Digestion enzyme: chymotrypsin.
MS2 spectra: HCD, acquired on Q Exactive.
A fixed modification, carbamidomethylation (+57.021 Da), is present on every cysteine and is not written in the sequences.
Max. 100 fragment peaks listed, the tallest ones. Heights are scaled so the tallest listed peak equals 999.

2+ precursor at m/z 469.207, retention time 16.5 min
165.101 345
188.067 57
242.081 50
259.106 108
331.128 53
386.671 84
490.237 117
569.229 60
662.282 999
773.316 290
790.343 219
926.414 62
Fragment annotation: 490.237 [y3 +REW]; 662.282 [y5 +GD]; 790.343 [y6 +Q]; 773.316 [y6-NH3]; 386.671 [y6-H2O^2+]; 259.106 [b2-NH3]
Top candidate: FQGDREW
Est. probability: 0.99
Lower-ranked matches: none found
Mods: none | Chemical formula: C42H56N12O13 | Calculated monoisotopic mass: 936.4090 Da | Explained intensity: 74% | Backbone bonds with an ion: 3 of 6 | Neutral mass: 936.399 Da